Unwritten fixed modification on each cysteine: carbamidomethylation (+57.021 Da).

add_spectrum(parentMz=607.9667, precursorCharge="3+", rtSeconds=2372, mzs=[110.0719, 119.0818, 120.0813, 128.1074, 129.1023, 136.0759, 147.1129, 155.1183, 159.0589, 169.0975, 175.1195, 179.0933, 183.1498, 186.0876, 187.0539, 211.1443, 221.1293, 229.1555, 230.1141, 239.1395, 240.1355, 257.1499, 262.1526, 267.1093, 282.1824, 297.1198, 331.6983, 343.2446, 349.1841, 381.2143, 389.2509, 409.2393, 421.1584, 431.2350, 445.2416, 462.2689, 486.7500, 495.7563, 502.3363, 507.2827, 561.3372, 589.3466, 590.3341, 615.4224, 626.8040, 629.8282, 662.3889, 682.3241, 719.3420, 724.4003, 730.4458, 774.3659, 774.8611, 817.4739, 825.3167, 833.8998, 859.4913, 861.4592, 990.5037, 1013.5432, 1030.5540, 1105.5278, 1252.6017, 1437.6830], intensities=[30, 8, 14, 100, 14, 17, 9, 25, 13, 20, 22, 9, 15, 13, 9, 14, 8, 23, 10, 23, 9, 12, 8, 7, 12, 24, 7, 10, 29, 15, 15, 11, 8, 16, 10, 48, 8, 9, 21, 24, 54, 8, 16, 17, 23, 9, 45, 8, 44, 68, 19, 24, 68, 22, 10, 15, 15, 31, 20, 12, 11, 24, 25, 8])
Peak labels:
mz,ion
110.07,Imm-H
120.08,Imm-F
128.11,a1
136.08,Imm-Y
175.12,y1
186.09,int(QG)
229.16,a2
230.11,int(TQ)
239.14,b2-H2O
257.15,b2
262.15,y2
267.11,int(EH)
349.18,y3
431.24,y7++
445.24,y4-NH3
462.27,y4
486.75,y8-H2O++
495.76,y8++
561.34,y5
626.80,y10++
682.32,y11-NH3++
719.34,y12++
724.40,y6
774.37,y13-H2O++
774.86,y13-NH3++
833.90,y14++
861.46,y7
990.50,y8
1105.53,y9
1252.60,y10
1437.68,y12
Sequence: (ac)-ITQGQFDEHYVLSSR
Confidence in the match: almost certain
Theoretical neutral mass: 1820.8693 Da | Protein match: Creatine kinase S-type, mitochondrial (CKMT2, P17540) | Protein's organism: Homo sapiens | Observed mass: 1820.878 Da | Residues the ladder does not order: G4-Q5

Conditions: The sample material stems from Homo sapiens. Digest: trypsin. Precursor fragmentation: HCD.